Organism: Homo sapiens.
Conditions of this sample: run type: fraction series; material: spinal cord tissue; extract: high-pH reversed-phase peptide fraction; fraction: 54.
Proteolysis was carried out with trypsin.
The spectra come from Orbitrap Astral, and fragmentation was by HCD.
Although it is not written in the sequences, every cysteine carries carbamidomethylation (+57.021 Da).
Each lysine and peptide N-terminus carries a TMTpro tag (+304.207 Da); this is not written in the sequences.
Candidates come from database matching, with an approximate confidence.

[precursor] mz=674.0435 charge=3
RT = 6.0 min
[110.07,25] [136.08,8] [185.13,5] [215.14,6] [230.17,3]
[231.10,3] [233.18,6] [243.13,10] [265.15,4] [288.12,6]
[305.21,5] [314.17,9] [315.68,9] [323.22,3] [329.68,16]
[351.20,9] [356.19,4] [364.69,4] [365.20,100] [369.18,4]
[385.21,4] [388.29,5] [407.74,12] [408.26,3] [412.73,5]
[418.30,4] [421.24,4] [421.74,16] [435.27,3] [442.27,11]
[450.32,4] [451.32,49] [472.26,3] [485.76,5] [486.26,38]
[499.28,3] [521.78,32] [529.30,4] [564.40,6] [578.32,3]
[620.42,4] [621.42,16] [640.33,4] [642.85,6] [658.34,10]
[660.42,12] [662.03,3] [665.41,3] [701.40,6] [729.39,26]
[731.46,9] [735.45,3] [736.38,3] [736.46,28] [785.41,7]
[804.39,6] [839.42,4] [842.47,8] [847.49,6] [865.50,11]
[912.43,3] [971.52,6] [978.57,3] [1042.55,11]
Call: HSEALEALEN(deam)GIK - 99%
Mods: deamidation on N10
Chemical formula: C76[13C]14H148N18[15N]4O29
Calculated monoisotopic mass: 2019.1134 Da
Cleavages seen: 12 of 12
Organism: Homo sapiens
Neutral mass: 2019.109 Da
Order not fixed by the main ion series: none
Assigned peaks:
imm. H 110.07
int(AL) 185.13
int(LE-28) 215.14
int(LE) 243.13
b2^2 265.15
int(SEA) 288.12
tag ion 305.21
int(EAL) 314.17
b3^2 329.68
b4-18^2 356.19
b4^2 365.20
int(ALEA) 385.21
b5-18^2 412.73
b5^2 421.74
b1 442.27
y1 451.32
b6^2 486.26
b7^2 521.78
b2 529.30
y2 564.40
b8^2 578.32
y3 621.42
b3-18 640.33
b9^2 642.85
b3 658.34
b4 729.39
y4 736.46
b12^2 785.41
b5 842.47
y5-18 847.49
y5 865.50
b6 971.52
y6 978.57
b7 1042.55